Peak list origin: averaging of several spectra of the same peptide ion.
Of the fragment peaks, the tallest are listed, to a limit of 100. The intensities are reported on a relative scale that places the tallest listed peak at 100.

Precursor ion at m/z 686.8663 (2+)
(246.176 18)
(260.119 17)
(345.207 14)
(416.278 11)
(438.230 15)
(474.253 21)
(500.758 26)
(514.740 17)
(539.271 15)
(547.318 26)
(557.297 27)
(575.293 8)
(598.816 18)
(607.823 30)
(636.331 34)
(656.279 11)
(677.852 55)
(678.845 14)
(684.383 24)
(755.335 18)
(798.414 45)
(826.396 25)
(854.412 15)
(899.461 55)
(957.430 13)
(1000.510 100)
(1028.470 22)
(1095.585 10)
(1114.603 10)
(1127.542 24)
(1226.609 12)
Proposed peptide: TGTLTTNHMAVVK
Reliability: 99%
Formula: C58H101N17O19S | Calculated monoisotopic mass: 1371.7180 Da | Intensity explained: 85% | Bond coverage: 12 of 12 | Residues whose order the peaks leave open: none
Fragment ions: 1000.510 [y9] | 899.461 [y8] | 677.852 [p-H2O++] | 798.414 [y7] | 636.331 [y12++] | 607.823 [y11++] | 557.297 [y10++] | 547.318 [y5] | 500.758 [y9++] | 826.396 [b8] | 684.383 [y6] | 1127.542 [b11] | 1028.470 [b10] | 474.253 [b5] | 246.176 [y2] | 598.816 [y11-H2O++] | 260.119 [b3] | 514.740 [b10++] | 957.430 [b9] | 1226.609 [b12] | 416.278 [y4] | 1095.585 [y10-H2O] | 575.293 [b6]

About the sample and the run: The sample material stems from Zea mays. The fragments were produced by CID.